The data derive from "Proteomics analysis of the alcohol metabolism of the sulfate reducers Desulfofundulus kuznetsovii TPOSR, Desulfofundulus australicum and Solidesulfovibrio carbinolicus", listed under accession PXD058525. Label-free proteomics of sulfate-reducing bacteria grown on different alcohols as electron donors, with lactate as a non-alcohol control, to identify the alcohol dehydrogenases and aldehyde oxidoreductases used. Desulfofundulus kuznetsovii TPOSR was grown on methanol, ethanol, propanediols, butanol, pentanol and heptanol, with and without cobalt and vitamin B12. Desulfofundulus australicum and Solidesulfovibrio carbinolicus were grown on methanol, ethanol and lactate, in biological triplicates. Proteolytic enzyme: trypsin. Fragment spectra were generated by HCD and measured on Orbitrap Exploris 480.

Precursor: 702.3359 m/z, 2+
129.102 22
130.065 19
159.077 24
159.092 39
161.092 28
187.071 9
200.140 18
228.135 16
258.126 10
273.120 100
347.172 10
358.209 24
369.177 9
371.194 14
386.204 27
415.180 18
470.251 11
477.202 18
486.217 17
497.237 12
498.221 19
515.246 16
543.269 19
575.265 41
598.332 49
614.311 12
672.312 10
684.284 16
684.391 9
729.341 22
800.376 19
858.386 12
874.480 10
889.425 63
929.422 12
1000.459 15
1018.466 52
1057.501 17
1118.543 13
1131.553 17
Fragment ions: 161.092 = y2 +AA, 347.172 = y3 +W, 575.265 = y5 +PM, 889.425 = y8 +GEK, 1018.466 = y9 +E, 1131.553 = y10 +L, 159.077 = b2 +TG, 273.120 = b3 +N, 386.204 = b4 +L, 515.246 = b5 +E, 1057.501 = b10, 1000.459 = y9-H2O, 369.177 = b4-NH3, 497.237 = b5-H2O, 498.221 = b5-NH3, 684.284 = b7-NH3, 358.209 = a4, 187.071 = internal EG, 200.140 = internal NL-CO, 228.135 = internal NL, 258.126 = internal WA, 415.180 = internal PMW, 486.217 = internal PMWA, 159.092 = Imm-W
ID: TGNLEGEKPMWAA
Confidence: 99%
Competing matches: none
Mods: none; Formula: C61H94N16O20S; Mass error: +1.5 ppm; Matched intensity: 69%; Cleavages seen: 7 of 12; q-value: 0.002; Source protein: Thiamine thiazole synthase (thi4, A0A1M6K7G9); Precursor neutral mass: 1402.657 Da; Order not fixed by the main ion series: T1-G2, G6-K8, P9-M10